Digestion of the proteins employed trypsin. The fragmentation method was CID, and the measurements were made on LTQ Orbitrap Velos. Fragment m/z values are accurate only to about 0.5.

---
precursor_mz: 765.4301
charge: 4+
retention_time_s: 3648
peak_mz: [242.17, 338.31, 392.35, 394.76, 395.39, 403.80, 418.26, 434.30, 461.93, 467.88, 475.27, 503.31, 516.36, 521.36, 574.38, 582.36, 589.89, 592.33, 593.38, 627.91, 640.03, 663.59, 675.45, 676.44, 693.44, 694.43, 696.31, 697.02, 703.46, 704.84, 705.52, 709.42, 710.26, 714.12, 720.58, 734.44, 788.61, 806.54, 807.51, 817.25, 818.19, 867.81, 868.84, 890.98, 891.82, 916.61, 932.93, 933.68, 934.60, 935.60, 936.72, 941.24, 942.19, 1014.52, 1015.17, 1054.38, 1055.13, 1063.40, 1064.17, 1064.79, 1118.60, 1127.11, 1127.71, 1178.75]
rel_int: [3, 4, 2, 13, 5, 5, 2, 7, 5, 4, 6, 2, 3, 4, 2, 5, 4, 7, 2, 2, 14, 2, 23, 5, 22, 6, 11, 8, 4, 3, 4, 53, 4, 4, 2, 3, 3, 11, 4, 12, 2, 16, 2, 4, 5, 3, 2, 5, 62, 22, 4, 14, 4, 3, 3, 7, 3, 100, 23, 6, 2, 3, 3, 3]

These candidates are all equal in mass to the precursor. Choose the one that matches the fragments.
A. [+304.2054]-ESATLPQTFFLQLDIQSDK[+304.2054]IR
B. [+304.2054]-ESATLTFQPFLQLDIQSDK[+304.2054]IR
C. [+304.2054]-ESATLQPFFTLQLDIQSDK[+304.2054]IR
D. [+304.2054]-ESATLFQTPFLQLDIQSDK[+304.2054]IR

[+304.2054]-ESATLQPFFTLQLDIQSDK[+304.2054]IR, choice C. Matching b and y ions: 16 for A, 15 for B, 22 for C and 14 for D.

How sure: 99%
Matched peaks:
434.30	b1
461.93	y5++
503.31	b2-H2O
521.36	b2
574.38	b3-H2O
582.36	y7++
592.33	b3
593.38	b3 isotope
640.03	y8++
675.45	b4-H2O
676.44	b4-H2O isotope
693.44	b4
694.43	b4 isotope
696.31	y9++
709.42	y15+++
714.12	b10++
720.58	y3
806.54	b5
807.51	b5 isotope
817.25	y11++
867.81	y12++
916.61	b6-H2O
934.60	b6
935.60	b6 isotope
941.24	y13++
1063.40	y15++
1127.11	y16++
1178.75	b8